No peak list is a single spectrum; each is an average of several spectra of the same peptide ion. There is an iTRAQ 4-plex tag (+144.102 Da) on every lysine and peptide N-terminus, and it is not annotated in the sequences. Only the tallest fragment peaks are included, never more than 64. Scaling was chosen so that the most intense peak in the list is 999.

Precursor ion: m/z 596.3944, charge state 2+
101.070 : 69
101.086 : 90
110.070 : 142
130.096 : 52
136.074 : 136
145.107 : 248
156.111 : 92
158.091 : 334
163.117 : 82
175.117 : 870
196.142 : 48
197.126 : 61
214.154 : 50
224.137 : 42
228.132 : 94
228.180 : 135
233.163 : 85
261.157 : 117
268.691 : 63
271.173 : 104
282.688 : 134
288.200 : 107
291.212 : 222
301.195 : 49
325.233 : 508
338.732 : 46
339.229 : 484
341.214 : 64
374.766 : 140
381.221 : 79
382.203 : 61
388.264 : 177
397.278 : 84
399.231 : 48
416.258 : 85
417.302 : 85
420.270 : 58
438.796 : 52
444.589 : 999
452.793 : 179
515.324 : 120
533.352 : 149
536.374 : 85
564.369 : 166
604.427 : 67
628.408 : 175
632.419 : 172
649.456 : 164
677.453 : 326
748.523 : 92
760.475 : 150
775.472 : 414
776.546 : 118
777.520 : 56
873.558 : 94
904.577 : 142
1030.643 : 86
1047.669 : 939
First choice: KFLVQLR 99%
Mods: only the fixed ones; Molecular formula: C51[13C]6H98N14[15N]2O11; Theoretical neutral mass: 1190.7743 Da; Backbone bonds with an ion: 6 of 6; Protein's organism: Arabidopsis thaliana; Residues the ladder does not order: none
Ion assignments: y1 175.117, y2 288.200, y3 416.258, y4 515.324, y5 628.408, y6 775.472, b1 417.302, b2 564.369, b3 677.453, b5 904.577, b5++ 452.793, y1-NH3 158.091, y2-NH3 271.173, y3-NH3 399.231, a2 536.374, a3 649.456, int LVQ 341.214, Q immonium 101.070, intact tag 145.107

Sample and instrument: Sample source (organism): Arabidopsis thaliana. Fragmentation was carried out by HCD.